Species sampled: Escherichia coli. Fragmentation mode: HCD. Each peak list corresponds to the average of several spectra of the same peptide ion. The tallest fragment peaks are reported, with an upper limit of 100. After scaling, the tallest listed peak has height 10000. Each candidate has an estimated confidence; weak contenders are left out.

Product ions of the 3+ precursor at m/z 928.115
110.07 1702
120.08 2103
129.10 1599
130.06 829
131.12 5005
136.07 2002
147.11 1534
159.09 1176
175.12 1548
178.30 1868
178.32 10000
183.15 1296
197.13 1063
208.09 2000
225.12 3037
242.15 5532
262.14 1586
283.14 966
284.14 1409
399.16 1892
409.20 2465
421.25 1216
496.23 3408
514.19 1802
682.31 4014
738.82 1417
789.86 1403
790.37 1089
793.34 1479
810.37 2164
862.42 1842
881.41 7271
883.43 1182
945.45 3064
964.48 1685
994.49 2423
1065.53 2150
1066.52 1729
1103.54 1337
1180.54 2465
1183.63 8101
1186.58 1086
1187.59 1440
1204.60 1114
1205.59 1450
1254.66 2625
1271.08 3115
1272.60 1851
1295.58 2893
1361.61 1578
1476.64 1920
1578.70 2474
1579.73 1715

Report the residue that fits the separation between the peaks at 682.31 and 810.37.
The spacing comes out at 128.06. That corresponds to glutamine (Q), residue mass 128.06.

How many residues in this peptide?
Its length is 24 residues.

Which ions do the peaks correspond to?
y1+ +K = 147.11, y2+ +D = 262.14, y3+ +F = 409.20, y4+ +S = 496.23, y5+ +W = 682.31, y6+ +Q = 810.37, y7+ +A = 881.41, y8+ +I = 994.49, y9+ +A = 1065.53, y10+ +D = 1180.54, y11+ +D = 1295.58, y13+ +PW = 1578.70, y13++ = 789.86, y22++ = 1271.08, b2+ +LQ = 242.15, b10+ = 1103.54, b11+ +T = 1204.60, y1-H2O+ = 129.10, y6-NH3+ = 793.34, b2-NH3+ = 225.12, b11-H2O+ = 1186.58, internal PQG = 283.14, internal PW = 284.14, internal PWD = 399.16, internal PWDD = 514.19, imm(H) = 110.07, imm(F) = 120.08, imm(W) = 159.09, y13++ iso1 = 790.37, y9+ iso1 = 1066.52, b11-H2O+ iso1 = 1187.59, b11+ iso1 = 1205.59, y13+ iso1 = 1579.73

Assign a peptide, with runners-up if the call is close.
1. LQPLTHPQGMTPWDDAIAQWSFDK (confidence 0.99)

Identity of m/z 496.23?
The annotation at m/z 496.23 is y4+, which stands for the last 4 residues (SFDK), charge 1+.